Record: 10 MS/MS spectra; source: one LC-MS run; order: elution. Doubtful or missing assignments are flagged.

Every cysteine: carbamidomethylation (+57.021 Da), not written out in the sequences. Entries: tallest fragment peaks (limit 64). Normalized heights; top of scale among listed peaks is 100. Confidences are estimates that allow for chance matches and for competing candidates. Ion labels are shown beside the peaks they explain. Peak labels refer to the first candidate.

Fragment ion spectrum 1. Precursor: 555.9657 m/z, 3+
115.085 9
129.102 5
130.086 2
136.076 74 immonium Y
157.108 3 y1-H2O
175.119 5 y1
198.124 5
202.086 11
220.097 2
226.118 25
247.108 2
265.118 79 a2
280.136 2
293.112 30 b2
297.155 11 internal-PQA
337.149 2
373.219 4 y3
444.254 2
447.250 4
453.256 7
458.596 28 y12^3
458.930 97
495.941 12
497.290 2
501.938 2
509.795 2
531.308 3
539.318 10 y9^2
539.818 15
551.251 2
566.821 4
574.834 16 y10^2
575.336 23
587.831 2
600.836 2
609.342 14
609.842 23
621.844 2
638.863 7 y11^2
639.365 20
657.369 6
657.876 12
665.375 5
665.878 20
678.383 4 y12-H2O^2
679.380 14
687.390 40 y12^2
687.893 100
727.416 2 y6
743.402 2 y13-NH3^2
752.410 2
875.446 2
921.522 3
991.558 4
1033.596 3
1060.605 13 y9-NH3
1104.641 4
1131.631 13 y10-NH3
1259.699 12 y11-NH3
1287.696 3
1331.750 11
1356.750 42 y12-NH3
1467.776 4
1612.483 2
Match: YEPQAPPRPTRPTR
Certainty: very high, 99%
PTMs: none; Formula: C73H116N24O21; Precursor error: +0.3 ppm; Bonds covered: 7 of 13

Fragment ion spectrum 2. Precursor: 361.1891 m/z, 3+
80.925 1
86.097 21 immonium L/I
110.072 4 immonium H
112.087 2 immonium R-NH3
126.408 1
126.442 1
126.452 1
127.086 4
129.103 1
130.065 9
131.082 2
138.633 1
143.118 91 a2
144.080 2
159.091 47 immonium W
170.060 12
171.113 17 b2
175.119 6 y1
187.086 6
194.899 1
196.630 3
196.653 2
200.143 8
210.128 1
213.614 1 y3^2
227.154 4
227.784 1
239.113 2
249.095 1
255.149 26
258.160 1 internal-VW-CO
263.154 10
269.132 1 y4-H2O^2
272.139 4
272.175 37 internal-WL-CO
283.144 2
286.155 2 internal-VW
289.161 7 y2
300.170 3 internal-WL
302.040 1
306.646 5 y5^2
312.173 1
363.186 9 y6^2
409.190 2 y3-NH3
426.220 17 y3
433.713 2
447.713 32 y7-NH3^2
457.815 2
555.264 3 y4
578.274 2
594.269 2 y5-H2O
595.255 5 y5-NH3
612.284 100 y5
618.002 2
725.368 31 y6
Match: AVWLGEHNR
Certainty: very high, 99%
PTMs: none; Formula: C48H72N16O13; Precursor error: -0.9 ppm; Bonds covered: 7 of 8

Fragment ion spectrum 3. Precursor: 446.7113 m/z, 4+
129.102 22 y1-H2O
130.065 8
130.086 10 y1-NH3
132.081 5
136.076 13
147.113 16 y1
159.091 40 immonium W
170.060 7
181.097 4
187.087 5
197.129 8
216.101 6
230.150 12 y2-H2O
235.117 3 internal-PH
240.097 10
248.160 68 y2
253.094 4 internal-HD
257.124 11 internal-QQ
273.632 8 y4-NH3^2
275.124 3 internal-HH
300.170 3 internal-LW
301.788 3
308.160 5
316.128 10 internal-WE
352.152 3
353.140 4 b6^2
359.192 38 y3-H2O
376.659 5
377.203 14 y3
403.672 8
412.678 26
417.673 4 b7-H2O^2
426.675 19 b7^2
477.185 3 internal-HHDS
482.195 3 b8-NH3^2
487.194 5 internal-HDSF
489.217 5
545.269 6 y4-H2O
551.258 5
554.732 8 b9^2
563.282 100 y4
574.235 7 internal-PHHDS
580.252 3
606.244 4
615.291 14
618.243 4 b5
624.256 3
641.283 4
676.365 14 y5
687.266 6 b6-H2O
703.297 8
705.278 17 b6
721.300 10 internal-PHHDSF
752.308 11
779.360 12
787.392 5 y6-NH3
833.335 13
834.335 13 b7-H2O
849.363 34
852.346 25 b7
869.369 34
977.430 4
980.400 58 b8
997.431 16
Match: MPHHDSFQQLWETK
Certainty: very high, 99%
PTMs: none; Formula: C80H114N22O23S; Precursor error: +0.7 ppm; Bonds covered: 9 of 13

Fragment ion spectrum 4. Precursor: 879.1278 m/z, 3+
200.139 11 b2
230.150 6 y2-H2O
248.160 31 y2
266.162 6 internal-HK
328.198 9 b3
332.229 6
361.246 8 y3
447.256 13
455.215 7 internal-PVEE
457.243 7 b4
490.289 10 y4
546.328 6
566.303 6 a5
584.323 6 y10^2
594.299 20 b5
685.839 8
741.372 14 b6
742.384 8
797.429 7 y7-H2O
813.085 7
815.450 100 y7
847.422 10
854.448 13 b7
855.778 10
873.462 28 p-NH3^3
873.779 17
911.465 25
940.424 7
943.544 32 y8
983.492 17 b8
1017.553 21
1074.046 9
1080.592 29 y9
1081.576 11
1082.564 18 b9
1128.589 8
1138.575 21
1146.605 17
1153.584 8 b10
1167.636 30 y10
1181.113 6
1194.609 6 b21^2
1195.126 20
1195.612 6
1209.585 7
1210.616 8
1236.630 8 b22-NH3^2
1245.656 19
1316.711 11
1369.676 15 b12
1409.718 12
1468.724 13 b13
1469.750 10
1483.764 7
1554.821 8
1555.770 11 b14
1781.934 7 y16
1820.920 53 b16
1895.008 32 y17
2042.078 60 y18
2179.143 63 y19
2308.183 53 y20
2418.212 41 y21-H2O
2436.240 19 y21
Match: AKQEHFLEVASEVSHKPVEEITK
Certainty: very high, 99%
PTMs: none; Formula: C117H187N31O38; Precursor error: -1.4 ppm; Bonds covered: 17 of 22

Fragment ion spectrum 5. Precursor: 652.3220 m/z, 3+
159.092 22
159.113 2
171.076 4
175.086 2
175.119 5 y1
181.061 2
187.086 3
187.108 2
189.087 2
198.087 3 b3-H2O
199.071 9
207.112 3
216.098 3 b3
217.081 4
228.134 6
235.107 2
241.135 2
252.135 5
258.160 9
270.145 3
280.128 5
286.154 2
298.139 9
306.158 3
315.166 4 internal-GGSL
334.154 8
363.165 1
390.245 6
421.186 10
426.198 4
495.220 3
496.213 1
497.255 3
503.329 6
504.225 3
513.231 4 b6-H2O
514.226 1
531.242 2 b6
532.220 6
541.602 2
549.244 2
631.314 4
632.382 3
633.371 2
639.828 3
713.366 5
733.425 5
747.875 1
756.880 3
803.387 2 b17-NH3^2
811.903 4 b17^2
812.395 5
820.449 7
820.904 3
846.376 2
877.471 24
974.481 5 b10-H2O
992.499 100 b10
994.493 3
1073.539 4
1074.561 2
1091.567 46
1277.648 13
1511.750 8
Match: TGGSLDSAFRGRGAMSASAR
Certainty: high, 90%
PTMs: none; Formula: C78H131N29O28S; Precursor error: +0.1 ppm; Bonds covered: 5 of 19

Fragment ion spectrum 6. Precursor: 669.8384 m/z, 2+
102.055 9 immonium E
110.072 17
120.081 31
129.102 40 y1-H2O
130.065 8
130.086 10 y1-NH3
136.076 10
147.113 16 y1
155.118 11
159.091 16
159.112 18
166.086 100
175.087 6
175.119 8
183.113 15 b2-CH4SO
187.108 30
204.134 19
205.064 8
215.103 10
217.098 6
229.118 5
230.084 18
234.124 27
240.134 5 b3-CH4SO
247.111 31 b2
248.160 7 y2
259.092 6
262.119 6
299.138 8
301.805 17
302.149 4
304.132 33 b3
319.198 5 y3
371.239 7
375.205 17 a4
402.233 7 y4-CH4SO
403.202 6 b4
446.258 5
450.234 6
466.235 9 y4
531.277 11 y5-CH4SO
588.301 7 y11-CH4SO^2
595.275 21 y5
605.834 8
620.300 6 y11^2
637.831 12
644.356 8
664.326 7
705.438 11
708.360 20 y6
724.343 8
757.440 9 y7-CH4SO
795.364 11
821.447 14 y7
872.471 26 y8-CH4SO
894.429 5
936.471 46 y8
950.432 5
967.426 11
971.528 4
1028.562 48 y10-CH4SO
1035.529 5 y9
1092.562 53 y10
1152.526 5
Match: VM[Oxidation]GVDLIEM[Oxidation]ATK
Certainty: very high, 99%
PTMs: oxidation on M2 and oxidation on M9; Formula: C56H99N13O20S2; Precursor error: +3.9 ppm; Bonds covered: 11 of 11

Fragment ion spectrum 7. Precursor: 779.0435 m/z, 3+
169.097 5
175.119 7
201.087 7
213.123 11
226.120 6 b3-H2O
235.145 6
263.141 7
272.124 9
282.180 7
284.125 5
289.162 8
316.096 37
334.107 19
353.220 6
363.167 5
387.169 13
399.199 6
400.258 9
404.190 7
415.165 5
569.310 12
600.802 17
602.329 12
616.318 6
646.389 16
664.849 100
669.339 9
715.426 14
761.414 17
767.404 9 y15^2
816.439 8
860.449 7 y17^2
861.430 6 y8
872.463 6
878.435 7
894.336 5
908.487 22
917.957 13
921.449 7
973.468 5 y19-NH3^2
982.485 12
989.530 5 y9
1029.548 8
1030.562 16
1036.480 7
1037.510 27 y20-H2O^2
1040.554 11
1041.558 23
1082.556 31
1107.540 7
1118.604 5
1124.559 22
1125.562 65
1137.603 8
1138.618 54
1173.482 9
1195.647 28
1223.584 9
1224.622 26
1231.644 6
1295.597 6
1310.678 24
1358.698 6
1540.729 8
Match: AATEENGEGSSSLIKDAVEQATK
Certainty: low, 60%

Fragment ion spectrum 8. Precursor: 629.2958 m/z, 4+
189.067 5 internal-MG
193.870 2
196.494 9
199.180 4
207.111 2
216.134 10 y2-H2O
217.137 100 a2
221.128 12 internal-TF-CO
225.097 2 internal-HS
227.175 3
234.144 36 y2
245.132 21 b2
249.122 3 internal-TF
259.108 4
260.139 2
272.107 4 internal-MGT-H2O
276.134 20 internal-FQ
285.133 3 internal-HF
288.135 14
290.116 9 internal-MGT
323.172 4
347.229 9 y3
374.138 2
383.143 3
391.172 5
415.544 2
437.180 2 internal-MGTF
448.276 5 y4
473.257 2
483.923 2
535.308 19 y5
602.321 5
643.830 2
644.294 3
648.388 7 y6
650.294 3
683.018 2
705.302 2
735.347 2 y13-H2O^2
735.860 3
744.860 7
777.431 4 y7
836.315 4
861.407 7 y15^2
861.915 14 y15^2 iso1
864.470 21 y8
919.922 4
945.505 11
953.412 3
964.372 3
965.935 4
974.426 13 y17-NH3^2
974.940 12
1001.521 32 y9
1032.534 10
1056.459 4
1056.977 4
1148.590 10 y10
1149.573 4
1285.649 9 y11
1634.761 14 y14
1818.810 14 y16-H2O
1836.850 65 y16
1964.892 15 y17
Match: IMGTFQDSFSDHFHSEISTISK
Certainty: very high, 99%
PTMs: none; Formula: C111H164N28O37S; Precursor error: +0.3 ppm; Bonds covered: 15 of 21

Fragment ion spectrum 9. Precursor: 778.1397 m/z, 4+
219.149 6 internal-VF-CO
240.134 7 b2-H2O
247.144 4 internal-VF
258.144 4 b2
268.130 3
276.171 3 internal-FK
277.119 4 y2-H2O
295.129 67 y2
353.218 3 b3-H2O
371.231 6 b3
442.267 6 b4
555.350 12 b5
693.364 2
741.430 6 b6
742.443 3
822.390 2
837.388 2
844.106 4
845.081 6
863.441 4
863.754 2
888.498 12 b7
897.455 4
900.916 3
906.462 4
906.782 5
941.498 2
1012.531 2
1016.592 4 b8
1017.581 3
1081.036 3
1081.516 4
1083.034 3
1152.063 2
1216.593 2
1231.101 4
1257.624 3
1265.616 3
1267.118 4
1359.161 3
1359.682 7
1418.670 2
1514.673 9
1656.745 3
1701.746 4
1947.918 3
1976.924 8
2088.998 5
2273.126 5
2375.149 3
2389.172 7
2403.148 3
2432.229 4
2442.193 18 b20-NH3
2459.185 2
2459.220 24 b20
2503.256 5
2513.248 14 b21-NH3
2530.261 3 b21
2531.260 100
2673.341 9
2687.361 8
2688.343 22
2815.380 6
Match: KEIALWFKPEELNQWNHHSAAWVFE
Certainty: high, 90%
PTMs: none; Formula: C148H205N37O38; Precursor error: +1.6 ppm; Bonds covered: 10 of 24

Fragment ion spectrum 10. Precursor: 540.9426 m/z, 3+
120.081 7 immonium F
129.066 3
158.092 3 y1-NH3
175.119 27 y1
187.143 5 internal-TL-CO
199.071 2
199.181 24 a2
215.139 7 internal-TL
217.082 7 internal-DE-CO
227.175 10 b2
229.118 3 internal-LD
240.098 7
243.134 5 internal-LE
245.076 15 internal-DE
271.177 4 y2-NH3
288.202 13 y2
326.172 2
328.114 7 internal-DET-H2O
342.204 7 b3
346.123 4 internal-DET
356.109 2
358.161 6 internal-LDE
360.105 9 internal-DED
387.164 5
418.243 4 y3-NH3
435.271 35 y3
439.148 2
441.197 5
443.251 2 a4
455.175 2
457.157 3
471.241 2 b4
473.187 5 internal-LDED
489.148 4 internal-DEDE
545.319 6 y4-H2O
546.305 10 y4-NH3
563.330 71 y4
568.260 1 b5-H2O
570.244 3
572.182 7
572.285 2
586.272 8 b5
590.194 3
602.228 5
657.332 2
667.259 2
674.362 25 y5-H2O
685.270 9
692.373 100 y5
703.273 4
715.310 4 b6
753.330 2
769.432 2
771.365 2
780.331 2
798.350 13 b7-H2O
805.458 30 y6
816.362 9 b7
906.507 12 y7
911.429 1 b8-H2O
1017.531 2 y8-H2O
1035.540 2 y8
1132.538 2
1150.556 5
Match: LLDEDETLEQFLR
Certainty: very high, 99%
PTMs: none; Formula: C71H113N17O26; Precursor error: +1.0 ppm; Bonds covered: 11 of 12

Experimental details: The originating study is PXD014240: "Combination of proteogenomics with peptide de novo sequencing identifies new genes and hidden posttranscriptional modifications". The sample was taken from Sordaria macrospora. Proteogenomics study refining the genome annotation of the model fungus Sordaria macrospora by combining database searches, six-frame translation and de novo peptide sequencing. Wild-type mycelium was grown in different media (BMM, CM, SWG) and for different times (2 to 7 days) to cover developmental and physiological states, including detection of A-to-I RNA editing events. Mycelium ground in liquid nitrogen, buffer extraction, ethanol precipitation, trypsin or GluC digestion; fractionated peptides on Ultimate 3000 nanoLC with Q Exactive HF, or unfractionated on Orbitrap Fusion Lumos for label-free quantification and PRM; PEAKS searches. Sample conditions: strain: R19027 (wild type); genotype: wild type; genome: PRJNA391581; material: mycelium; time: 7 days; medium: BMM liquid medium; method: trypsin digestion, pH 8. The proteins were cleaved with trypsin.